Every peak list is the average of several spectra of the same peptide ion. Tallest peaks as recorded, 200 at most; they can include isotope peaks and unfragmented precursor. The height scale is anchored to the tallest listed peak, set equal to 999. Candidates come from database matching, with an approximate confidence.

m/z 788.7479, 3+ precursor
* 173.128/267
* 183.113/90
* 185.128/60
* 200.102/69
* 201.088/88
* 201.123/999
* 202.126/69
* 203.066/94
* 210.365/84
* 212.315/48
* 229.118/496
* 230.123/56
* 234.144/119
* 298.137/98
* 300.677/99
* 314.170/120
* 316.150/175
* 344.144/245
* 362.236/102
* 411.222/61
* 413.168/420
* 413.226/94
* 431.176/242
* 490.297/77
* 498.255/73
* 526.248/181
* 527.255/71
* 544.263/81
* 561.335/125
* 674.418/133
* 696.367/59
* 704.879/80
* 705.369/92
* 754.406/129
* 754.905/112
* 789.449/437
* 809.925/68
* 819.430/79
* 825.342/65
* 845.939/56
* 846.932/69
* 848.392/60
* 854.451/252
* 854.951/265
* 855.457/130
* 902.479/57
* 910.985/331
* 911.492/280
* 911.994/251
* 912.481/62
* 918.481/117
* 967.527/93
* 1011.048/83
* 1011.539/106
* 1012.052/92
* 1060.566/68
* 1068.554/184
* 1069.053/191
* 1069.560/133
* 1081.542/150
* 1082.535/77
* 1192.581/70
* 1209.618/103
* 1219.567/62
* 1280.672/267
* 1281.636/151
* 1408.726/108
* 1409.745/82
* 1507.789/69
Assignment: DLDSIIAEVKAQYEDIAQKSK - almost certain, 99%
PTMs: none | Chemical formula: C103H170N26O37 | From protein: Keratin, type II cytoskeletal 1 (KRT1, P04264) | Protein positions: 346-366 | Taxon: Homo sapiens | Order not fixed by the main ion series: D1-L2, A7-E8, E14-D15, S20-K21
Fragment ions: 185.128: internal IA; 200.102: internal AQ; 201.088: internal AE; 201.123: a2; 202.126: a2 isotope; 203.066: internal DS; 229.118: b2; 230.123: b2 isotope; 234.144: y2; 314.170: internal IAE; 316.150: a3; 344.144: b3; 362.236: y3; 413.168: b4-H2O; 431.176: b4; 490.297: y4; 526.248: b5-H2O; 527.255: b5-H2O isotope; 544.263: b5; 561.335: y5; 674.418: y6; 696.367: y12-NH3 2+; 704.879: y12 2+; 705.369: y12 2+ isotope; 754.406: y13 2+; 754.905: y13 2+ isotope; 809.925: y14-H2O 2+; 854.451: y15 2+; 854.951: y15 2+ isotope; 855.457: y15 2+ 2nd isotope; 902.479: b16 2+; 910.985: y16 2+; 911.492: y16 2+ isotope; 911.994: y16 2+ 2nd isotope; 912.481: y16 2+ 3rd isotope; 918.481: y8; 967.527: y17 2+; 1011.048: y18 2+; 1011.539: y18 2+ isotope; 1012.052: y18 2+ 2nd isotope; 1068.554: y19 2+; 1069.053: y19 2+ isotope; 1069.560: y19 2+ 2nd isotope; 1081.542: y9; 1082.535: y9 isotope; 1192.581: y10-NH3; 1209.618: y10; 1280.672: y11; 1408.726: y12; 1409.745: y12 isotope; 1507.789: y13

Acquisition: The sample under study is from Homo sapiens. Peptides were fragmented with HCD.